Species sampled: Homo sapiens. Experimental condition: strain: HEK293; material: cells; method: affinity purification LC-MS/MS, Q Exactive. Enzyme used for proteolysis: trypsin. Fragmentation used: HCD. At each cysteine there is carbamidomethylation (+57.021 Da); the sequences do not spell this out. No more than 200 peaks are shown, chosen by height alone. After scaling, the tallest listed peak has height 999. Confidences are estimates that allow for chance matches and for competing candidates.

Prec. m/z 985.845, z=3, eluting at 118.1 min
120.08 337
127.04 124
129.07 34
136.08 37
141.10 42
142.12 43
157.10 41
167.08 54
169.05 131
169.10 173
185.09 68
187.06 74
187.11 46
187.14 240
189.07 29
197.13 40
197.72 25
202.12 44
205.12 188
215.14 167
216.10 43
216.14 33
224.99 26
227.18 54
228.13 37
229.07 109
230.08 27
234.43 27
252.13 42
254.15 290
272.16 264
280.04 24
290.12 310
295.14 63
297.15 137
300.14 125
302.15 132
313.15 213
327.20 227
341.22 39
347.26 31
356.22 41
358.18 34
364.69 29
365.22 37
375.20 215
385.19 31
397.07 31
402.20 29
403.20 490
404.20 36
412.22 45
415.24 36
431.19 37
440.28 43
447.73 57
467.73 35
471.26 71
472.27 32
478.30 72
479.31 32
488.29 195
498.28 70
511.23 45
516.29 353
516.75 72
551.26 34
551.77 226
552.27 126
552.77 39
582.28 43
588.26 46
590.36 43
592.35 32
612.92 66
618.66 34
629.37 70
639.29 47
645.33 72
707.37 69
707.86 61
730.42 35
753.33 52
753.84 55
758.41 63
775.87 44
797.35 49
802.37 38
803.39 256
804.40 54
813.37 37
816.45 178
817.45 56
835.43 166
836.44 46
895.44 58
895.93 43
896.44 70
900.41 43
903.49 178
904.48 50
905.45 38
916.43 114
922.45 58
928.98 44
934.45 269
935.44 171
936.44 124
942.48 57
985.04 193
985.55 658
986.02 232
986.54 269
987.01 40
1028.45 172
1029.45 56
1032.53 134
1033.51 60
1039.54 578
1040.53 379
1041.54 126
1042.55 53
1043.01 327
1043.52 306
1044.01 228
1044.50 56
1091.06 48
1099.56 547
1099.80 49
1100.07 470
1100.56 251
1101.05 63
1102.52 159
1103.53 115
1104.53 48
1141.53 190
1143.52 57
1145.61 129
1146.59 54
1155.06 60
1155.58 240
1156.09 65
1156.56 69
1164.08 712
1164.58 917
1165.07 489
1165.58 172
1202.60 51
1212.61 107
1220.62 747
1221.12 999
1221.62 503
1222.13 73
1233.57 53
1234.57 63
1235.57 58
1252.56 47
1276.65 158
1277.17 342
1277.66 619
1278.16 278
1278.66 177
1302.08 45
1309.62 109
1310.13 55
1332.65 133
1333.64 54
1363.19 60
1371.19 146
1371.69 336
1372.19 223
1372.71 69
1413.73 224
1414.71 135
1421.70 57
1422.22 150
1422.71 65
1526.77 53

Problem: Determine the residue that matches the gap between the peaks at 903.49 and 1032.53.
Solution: The gap is 129.04, which matches glutamate (E), residue mass 129.04.

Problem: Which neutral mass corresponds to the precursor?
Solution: The neutral mass is 2954.513 Da, from (m/z − 1.00728) × 3.

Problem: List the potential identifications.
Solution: ITGMLLEIDNSELLHMLESPESLRSK - 99%

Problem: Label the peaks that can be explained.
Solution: internal-SP-28 157.10, internal-SP-18 167.08, internal-SP 185.09, a2 187.14, b2-18 197.13, b2 215.14, b2 isotope 216.14, internal-LL 227.18, internal-DN 230.08, b3-18 254.15, b3 272.16, internal-TGM 290.12, internal-GML 302.15, internal-LLE 356.22, a4 375.20, b4-18 385.19, b4 403.20, b4 isotope 404.20, internal-GMLL 415.24, a5 488.29, b5-18 498.28, internal-HMLE 511.23, b5 516.29, y5 590.36, b6 629.37, y12^2+ 707.37, a7 730.42, b7 758.41, y7 816.45, y7 isotope 817.45, y8 903.49, y8 isotope 904.48, y9 1032.53, y18^2+ 1043.01, y18^2+ isotope 1043.52, y18^2+ 2nd isotope 1044.01, y19-17^2+ 1091.06, y19^2+ 1099.56, y19^2+ isotope 1100.07, y19^2+ 2nd isotope 1100.56, y10 1145.61, y20-18^2+ 1155.06, y20-17^2+ 1155.58, y20-17^2+ isotope 1156.09, y20^2+ 1164.08, y20^2+ isotope 1164.58, y21^2+ 1220.62, y21^2+ isotope 1221.12, y21^2+ 2nd isotope 1221.62, y21^2+ 3rd isotope 1222.13, y11 1276.65, y22^2+ 1277.17, y22^2+ isotope 1277.66, y22^2+ 2nd isotope 1278.16, y22^2+ 3rd isotope 1278.66, y24^2+ 1371.19, y24^2+ isotope 1371.69, y24^2+ 2nd isotope 1372.19, y12 1413.73, y25^2+ 1421.70, y25^2+ isotope 1422.22, y25^2+ 2nd isotope 1422.71

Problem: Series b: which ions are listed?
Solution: b2, b3, b4, b5, b6 and b7.

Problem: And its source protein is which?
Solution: Polyadenylate-binding protein 1 (PABPC1, P11940), residues 581 to 606 (other genes whose proteins hold it: 1).